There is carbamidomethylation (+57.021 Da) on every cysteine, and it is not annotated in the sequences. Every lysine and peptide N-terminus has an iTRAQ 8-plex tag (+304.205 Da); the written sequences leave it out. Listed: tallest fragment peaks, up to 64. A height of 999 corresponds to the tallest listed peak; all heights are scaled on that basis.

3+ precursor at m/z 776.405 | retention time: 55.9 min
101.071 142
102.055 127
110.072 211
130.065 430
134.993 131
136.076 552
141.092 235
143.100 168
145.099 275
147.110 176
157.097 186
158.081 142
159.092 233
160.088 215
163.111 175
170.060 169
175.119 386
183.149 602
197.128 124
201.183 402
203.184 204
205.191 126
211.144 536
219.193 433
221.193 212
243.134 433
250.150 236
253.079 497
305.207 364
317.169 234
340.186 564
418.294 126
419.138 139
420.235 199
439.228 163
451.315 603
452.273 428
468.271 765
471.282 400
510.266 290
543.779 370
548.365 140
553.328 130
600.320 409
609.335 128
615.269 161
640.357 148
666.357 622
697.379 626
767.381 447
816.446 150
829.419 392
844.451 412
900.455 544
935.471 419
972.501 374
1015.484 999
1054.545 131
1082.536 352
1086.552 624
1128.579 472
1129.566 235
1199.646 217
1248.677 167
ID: FTSGFQNLIDAYGVATYR (confidence 0.99)
Mods: only the fixed ones; Elemental formula: C100[13C]7H159N26[15N]O31; Intensity explained: 35%; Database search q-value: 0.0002; Residues whose order the peaks leave open: F1-T2, T16-Y17
Fragment matches: 101.07 -> Imm-Q; 136.08 -> Imm-Y; 175.12 -> y_1; 439.23 -> y_3; 510.27 -> y_4; 553.33 -> b_2; 609.34 -> y_5; 640.36 -> b_3; 666.36 -> y_6; 697.38 -> b_4; 829.42 -> y_7; 844.45 -> b_5; 900.46 -> y_8; 972.50 -> b_6; 1015.48 -> y_9; 1086.55 -> b_7; 1128.58 -> y_10; 1199.65 -> b_8

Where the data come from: The biological source of the sample is Penaeus vannamei. Sample details: material: hepatopancreas; treatment: white spot syndrome virus infection; time: 12 h post infection. Enzymatic digestion was performed using trypsin. Which instrument? Q Exactive HF.